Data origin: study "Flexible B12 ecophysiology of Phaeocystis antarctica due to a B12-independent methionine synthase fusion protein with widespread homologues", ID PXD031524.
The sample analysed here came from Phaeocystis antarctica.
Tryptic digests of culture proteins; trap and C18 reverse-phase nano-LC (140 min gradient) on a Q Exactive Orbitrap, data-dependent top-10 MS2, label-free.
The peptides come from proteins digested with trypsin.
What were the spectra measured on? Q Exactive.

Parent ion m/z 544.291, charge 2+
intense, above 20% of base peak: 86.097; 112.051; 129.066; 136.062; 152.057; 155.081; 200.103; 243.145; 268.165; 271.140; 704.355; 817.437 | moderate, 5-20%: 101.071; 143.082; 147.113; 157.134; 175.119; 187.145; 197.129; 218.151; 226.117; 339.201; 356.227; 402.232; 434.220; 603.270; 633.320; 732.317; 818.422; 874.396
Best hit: AGAALAAQSEAK
How sure: firm
PTMs: none | Formula: C45H78N14O17 | Theoretical neutral mass: 1086.5669 Da | Intensity explained: 58% | Bond coverage: 8 of 11 | Source protein: Uncharacterized protein (PANT1444_LOCUS1654, A0A7S0DYN5) | Position in protein: 281-292 | Order not shown by the fragments: A1-G2, A7-Q8, S9-E10
Assigned peaks:
| m/z | ion |
|---|---|
| 86.097 | Imm-L/I |
| 101.071 | a2 |
| 129.066 | b2 |
| 143.082 | internal AA |
| 147.113 | y1 |
| 200.103 | b3 |
| 218.151 | y2 |
| 243.145 | a4 |
| 271.140 | b4 |
| 434.220 | y4 |
| 633.320 | y6 |
| 704.355 | y7 |
| 817.437 | y8 |